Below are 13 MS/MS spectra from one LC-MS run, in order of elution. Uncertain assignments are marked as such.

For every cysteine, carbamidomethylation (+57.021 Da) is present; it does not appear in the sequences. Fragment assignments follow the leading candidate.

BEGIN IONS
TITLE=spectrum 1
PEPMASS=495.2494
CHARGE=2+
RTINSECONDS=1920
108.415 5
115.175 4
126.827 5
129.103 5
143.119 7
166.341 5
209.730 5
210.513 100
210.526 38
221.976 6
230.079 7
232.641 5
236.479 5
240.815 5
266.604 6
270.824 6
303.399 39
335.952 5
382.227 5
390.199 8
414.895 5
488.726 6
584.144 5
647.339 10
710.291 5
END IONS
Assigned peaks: y3 at 390.199, y5 at 647.339, b3 at 230.079, y1-H2O at 129.103
Best hit: GDGIEKNEK - 50%; alternatively other - 50%

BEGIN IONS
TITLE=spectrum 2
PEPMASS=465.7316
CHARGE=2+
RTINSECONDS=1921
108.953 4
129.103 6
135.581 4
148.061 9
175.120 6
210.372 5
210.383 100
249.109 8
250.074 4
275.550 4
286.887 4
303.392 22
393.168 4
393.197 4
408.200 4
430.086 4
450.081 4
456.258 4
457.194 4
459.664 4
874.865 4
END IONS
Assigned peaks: y1 at 148.061, y2 at 249.109, b4 at 456.258, y4-H2O at 457.194
Best hit: KAQQPETE - 85%; alternatively other - 15%
Organism: Drosophila melanogaster

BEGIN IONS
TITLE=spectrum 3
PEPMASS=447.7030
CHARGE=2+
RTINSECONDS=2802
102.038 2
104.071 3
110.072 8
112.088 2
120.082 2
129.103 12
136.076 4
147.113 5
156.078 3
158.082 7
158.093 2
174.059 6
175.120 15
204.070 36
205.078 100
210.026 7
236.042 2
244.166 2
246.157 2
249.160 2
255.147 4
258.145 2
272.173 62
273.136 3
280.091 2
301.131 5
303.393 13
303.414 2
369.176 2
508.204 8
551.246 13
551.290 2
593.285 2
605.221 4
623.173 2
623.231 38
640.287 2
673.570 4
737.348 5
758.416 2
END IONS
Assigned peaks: no ion series assigned
Best hit: none found

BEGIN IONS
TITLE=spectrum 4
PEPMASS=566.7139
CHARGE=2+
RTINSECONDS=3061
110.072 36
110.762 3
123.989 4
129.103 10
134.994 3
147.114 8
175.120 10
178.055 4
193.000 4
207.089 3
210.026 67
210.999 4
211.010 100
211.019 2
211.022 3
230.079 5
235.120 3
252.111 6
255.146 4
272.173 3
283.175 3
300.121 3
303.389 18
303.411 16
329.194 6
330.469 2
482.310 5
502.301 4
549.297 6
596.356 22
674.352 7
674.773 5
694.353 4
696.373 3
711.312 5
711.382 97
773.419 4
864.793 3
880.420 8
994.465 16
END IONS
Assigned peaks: no ion series assigned
Best hit: not identified

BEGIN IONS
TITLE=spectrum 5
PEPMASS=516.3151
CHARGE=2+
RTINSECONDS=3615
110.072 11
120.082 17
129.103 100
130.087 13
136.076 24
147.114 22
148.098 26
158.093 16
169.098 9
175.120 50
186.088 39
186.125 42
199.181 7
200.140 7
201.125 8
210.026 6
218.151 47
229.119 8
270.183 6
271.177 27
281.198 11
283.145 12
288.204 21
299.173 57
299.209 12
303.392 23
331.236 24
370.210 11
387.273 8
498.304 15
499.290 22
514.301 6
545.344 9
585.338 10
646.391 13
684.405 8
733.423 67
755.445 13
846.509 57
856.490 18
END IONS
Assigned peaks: y1 at 175.120, y5 at 545.344, y6 at 646.391, y7 at 733.423, y8 at 846.509, b2 at 186.125, b3 at 299.209, y1-NH3 at 158.093, b2-NH3 at 169.098, b3-H2O at 281.198
Best hit: GKLSTAIVSR - 90%
Organism: Drosophila melanogaster

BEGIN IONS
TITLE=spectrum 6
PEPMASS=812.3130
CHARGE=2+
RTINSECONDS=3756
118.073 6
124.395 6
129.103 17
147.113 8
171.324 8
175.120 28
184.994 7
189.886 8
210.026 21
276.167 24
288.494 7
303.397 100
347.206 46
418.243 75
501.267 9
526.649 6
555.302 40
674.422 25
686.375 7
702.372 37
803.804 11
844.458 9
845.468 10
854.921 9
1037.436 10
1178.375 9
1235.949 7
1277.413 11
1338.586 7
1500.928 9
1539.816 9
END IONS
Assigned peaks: no ion series assigned
Best hit: unidentified

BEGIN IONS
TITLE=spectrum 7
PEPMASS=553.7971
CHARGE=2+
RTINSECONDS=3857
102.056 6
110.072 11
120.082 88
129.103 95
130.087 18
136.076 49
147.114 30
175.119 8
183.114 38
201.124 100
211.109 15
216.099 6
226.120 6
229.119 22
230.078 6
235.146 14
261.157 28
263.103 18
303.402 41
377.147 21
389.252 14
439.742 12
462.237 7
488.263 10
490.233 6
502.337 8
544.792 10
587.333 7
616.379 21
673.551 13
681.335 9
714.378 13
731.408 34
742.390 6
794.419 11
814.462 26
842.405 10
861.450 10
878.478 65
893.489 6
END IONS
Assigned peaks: y1 at 147.114, y2 at 261.157, y3 at 389.252, y4 at 502.337, y5 at 616.379, y6 at 731.408, y7 at 878.478, y7(2+) at 439.742, b2 at 229.119, y1-H2O at 129.103, y1-NH3 at 130.087, y6-NH3 at 714.378, y7-NH3 at 861.450, b2-H2O at 211.109, a1 at 102.056, a2 at 201.124, precursor-H2O(2+) at 544.792, internal-DN at 230.078, internal-FD at 263.103, internal-FDN at 377.147, internal-FDNL at 490.233, F immonium at 120.082
Best hit: EVFDNLKNK - 99%

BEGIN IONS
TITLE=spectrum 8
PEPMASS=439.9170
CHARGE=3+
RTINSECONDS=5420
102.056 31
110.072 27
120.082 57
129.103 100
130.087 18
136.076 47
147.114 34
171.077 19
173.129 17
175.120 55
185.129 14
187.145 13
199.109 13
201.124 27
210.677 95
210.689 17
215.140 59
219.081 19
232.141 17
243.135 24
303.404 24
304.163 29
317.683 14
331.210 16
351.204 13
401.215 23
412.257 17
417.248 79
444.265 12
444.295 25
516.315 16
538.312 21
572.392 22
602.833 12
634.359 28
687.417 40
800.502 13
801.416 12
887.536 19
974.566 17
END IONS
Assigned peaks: no ion series assigned
Best hit: no confident match

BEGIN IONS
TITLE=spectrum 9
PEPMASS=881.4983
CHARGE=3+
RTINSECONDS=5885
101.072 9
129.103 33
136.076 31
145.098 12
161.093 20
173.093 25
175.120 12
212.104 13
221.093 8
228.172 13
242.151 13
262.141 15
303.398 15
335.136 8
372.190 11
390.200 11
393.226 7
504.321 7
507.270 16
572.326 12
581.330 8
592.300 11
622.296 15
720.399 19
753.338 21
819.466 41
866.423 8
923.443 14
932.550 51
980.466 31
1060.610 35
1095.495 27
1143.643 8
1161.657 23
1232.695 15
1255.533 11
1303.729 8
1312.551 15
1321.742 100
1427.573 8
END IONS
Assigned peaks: no ion series assigned
Best hit: no reliable match

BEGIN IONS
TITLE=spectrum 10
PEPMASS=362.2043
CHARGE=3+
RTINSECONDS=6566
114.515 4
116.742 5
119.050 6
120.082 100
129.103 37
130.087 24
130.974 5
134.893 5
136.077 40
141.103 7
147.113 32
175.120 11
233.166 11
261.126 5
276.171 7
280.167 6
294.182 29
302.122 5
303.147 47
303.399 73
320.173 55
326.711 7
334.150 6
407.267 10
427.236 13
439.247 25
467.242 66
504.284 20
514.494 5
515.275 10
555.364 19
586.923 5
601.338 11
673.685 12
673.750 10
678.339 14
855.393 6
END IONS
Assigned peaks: y1 at 147.113, y2 at 294.182, y3 at 407.267, b2 at 320.173, b3 at 467.242, b5 at 678.339, y1-H2O at 129.103, y1-NH3 at 130.087, y2-H2O at 276.171, y4-NH3 at 504.284, y5-NH3 at 601.338, b2-NH3 at 303.147, a3 at 439.247, internal-RFPN at 515.275, F immonium at 120.082, Y immonium at 136.077
Best hit: YRFPNLFK - 95%
Organism: Drosophila melanogaster

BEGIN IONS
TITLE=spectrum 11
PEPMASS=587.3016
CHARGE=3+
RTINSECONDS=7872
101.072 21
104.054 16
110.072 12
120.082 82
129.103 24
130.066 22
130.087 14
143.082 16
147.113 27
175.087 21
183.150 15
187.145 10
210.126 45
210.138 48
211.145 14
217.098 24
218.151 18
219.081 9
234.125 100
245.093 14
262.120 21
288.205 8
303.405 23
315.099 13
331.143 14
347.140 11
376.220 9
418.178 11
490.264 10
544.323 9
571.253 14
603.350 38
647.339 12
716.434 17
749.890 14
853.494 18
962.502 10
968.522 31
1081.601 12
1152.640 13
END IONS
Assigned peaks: no ion series assigned
Best hit: unknown

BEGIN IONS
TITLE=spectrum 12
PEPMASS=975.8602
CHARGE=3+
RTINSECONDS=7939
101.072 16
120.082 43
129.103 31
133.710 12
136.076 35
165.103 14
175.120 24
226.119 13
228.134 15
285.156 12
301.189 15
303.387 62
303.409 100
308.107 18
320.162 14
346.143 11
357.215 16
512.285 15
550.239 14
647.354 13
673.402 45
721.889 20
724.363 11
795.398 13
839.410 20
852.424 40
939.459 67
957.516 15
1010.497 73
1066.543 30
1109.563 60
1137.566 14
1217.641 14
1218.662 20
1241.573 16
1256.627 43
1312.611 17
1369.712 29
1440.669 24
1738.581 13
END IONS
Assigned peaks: no ion series assigned
Best hit: no peptide assigned

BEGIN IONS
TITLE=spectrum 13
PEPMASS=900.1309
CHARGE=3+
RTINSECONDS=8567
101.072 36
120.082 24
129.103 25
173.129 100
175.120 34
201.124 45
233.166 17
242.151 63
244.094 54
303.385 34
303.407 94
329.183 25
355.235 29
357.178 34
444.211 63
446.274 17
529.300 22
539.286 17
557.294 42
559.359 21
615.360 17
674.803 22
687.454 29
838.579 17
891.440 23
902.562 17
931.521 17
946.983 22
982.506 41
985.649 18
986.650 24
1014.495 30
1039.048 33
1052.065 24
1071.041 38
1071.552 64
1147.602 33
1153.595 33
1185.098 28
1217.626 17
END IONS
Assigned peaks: no ion series assigned
Best hit: no reliable match

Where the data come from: Sample species: Drosophila melanogaster. Digested with trypsin. Acquired with HCD fragmentation.